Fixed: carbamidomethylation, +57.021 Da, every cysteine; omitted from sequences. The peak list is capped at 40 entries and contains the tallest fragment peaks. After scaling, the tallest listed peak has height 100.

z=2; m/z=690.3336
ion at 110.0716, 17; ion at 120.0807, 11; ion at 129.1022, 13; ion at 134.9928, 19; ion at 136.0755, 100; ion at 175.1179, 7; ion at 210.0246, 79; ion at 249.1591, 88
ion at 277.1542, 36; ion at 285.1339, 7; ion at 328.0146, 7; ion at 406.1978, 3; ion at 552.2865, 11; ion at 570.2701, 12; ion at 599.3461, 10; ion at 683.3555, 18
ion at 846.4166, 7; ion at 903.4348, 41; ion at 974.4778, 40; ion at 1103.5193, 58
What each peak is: 175.1179 -> y1; 570.2701 -> y4; 683.3555 -> y5; 846.4166 -> y6; 903.4348 -> y7; 974.4778 -> y8; 1103.5193 -> y9; 277.1542 -> b2; 406.1978 -> b3; 249.1591 -> a2; 136.0755 -> Y immonium
Top hit: LYEAGYITYMR
Assignment confidence: confident
Molecular formula: C64H94N14O18S; Monoisotopic mass: 1378.6591 Da; Precursor error: -4.7 ppm; Share of listed intensity explained: 70%; Bond coverage: 7 of 10; Source protein: DNA topoisomerase 1 (topA, Q88KZ9); Protein's organism: Pseudomonas putida; Neutral mass: 1378.653 Da; Order not shown by the fragments: L1-Y2, T8-M10

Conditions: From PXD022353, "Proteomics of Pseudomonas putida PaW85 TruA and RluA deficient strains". Sample species: Pseudomonas putida KT2440. Sample conditions: strain: PaW85 (KT2440 isogenic); material: whole cells; genotype: rluA deletion; medium: M9 glucose + casamino acids; time: mid-log phase. Digest: trypsin. Tandem mass spectra were obtained on LTQ Orbitrap XL.